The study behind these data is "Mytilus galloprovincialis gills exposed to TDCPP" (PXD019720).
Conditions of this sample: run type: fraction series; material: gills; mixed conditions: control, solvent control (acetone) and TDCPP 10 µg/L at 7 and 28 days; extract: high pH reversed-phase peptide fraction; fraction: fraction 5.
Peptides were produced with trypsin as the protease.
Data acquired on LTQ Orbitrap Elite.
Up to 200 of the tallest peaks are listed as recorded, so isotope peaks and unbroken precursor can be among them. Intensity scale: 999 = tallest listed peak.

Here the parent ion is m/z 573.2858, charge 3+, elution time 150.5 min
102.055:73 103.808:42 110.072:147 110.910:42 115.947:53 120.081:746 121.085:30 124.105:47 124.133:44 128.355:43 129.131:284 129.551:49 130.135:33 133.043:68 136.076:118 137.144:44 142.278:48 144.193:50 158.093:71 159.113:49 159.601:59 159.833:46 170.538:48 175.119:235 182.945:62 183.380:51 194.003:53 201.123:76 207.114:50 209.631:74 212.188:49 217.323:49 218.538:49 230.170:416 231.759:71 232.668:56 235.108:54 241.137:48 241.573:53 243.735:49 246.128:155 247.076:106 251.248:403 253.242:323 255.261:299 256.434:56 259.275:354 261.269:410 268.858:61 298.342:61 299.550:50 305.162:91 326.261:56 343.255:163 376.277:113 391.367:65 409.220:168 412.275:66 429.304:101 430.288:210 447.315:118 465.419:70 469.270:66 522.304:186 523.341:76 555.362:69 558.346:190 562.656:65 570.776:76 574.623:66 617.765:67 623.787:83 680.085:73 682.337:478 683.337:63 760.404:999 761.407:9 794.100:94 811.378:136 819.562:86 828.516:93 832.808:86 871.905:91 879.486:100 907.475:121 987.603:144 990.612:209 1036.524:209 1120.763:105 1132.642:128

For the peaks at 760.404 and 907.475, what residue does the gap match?
Observed difference: 147.071. Matching residue: phenylalanine (F). Residue mass: 147.068.

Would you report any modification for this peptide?
Yep: a TMT 6/10/11-plex tag on the N-terminus and carbamidomethylation on C8.

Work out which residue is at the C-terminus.
R, that is, arginine.

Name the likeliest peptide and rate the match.
#1 [TMT6plex]-LSQSDFEC[Carbamidomethyl]ISFR (99%)

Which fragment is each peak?
m/z 175.119: y1
m/z 409.220: y3
m/z 522.304: y4
m/z 682.337: y5
m/z 811.378: y6
m/z 343.255: b1
m/z 430.288: b2
m/z 558.346: b3
m/z 760.404: b5
m/z 907.475: b6
m/z 1036.524: b7
m/z 158.093: y1-NH3
m/z 305.162: y2-NH3
m/z 412.275: b2-H2O
m/z 102.055: Imm-E
m/z 120.081: Imm-F
m/z 133.043: Imm-C(cam)
m/z 230.170: cleaved tag
m/z 129.131: reporter
m/z 130.135: reporter
m/z 121.085: Imm-F isotope
m/z 683.337: y5 isotope
m/z 761.407: b5 isotope